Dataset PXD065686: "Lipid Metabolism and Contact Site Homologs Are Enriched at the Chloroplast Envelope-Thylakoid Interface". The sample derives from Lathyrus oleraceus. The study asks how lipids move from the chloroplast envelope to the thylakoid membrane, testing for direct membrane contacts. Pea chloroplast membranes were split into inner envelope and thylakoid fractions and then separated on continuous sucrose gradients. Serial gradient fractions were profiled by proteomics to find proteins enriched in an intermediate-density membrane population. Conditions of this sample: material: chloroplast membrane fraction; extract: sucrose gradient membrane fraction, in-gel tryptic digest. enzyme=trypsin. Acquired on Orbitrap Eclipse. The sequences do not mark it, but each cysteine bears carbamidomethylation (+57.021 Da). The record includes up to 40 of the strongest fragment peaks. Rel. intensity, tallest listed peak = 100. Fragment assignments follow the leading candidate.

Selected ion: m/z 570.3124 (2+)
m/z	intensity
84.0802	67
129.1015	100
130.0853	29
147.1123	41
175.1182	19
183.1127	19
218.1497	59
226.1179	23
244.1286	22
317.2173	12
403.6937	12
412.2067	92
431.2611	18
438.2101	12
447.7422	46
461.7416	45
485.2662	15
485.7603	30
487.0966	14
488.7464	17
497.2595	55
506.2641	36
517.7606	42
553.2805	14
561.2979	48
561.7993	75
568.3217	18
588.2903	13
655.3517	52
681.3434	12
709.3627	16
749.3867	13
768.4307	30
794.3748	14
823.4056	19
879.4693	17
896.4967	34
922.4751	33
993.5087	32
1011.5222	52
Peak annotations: 129.10 (y1-H2O), 412.21 (b7++), 561.80 (p-NH3++), 84.08 (Imm-K-NH3), 218.15 (y2), 497.26 (b9++), 655.35 (y6), 1011.52 (y9), 461.74 (b8++), 147.11 (y1), 506.26 (y9++), 896.50 (y8), 922.48 (b8), 993.51 (b9), 768.43 (y7), 130.09 (y1-NH3), 226.12 (b2-H2O), 244.13 (b2), 823.41 (b7), 431.26 (y4), 568.32 (y5), 879.47 (y8-NH3), 488.75 (b9-NH3++), 709.36 (b6), 403.69 (b7-NH3++), 317.22 (y3), 438.21 (internal SHNV)
Peptide call: KDQLSHNVAK (99%)
PTMs: none
Molecular formula: C48H82N16O16
Theoretical neutral mass: 1138.6095 Da
Error: +0.7 ppm
Backbone bonds with an ion: 9 of 9
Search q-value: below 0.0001
Protein: cytochrome-b5 reductase (KIW84_032865, A0A9D4XYP2)
Protein's organism: Pisum sativum
Measured neutral mass: 1138.610 Da
Residues the ladder does not order: none